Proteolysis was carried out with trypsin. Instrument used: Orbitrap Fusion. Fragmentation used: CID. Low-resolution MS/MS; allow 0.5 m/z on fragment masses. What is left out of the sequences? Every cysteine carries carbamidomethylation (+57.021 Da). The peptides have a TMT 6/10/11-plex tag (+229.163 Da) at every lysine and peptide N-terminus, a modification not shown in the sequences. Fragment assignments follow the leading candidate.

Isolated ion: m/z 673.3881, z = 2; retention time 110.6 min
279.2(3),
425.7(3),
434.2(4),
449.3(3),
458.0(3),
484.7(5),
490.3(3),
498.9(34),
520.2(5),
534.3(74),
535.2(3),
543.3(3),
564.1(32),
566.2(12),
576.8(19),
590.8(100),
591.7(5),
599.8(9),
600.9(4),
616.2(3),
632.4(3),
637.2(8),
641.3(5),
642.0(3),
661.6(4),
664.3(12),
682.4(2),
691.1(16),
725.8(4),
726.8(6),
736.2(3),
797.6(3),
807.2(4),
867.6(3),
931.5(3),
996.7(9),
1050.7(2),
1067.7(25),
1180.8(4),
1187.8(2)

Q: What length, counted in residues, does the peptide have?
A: 10 residues long.

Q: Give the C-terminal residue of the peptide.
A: Phenylalanine [F].

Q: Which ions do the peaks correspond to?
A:
  279.2 y_2 +LF
  867.6 b_6
  996.7 b_7 +E
  498.9 b_7++
  1067.7 b_8 +A
  534.3 b_8++
  1180.8 b_9 +L
  590.8 b_9++
  1050.7 b_8-NH3
  664.3 precursor-H2O++

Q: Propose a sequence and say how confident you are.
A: LRPEAAEALF [0.99]

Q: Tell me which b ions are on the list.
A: b6, b7, b8 and b9.

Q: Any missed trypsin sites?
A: The peptide contains none.